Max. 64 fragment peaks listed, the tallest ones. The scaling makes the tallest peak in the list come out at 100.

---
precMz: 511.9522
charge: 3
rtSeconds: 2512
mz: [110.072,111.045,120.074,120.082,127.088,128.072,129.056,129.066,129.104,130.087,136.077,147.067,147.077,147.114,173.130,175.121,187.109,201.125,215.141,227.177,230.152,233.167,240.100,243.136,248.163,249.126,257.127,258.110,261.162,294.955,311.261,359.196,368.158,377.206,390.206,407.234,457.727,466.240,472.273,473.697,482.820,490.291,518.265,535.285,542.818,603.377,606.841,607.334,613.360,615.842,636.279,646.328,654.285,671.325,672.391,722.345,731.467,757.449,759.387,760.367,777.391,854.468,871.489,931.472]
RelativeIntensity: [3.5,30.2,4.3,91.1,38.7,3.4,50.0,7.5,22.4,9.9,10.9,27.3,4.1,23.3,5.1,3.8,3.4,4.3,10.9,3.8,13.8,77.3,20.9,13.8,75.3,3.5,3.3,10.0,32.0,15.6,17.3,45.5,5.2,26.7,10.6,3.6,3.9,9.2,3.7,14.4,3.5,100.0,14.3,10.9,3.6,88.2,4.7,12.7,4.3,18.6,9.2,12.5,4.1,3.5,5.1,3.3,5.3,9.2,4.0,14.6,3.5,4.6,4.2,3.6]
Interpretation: FLEQQNK[Carbamyl]LLETK
Reliability: 75%
Next best: [Carbamyl]-FLEQQNKLLETK 25%
The doubt is over which residue is modified.
Measured neutral mass: 1532.835 Da
Peak assignments under the best match: 147.114: y1 | 248.163: y2 | 377.206: y3 | 490.291: y4 | 603.377: y5 | 261.162: b2 | 390.206: b3 | 518.265: b4 | 646.328: b5 | 760.367: b6 | 931.472: b7 | 466.240: b7^2 | 129.104: y1-H2O | 130.087: y1-NH3 | 230.152: y2-H2O | 359.196: y3-H2O | 757.449: y6-NH3 | 871.489: y7-NH3 | 457.727: b7-NH3^2 | 233.167: a2 | 215.141: internal-LE-CO | 227.177: internal-LL | 240.100: internal-EQ-H2O | 243.136: internal-LE | 257.127: internal-QQ | 258.110: internal-EQ | 120.082: imm F

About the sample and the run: Source species: Homo sapiens. Digestion was done with trypsin. Fragmentation used: HCD.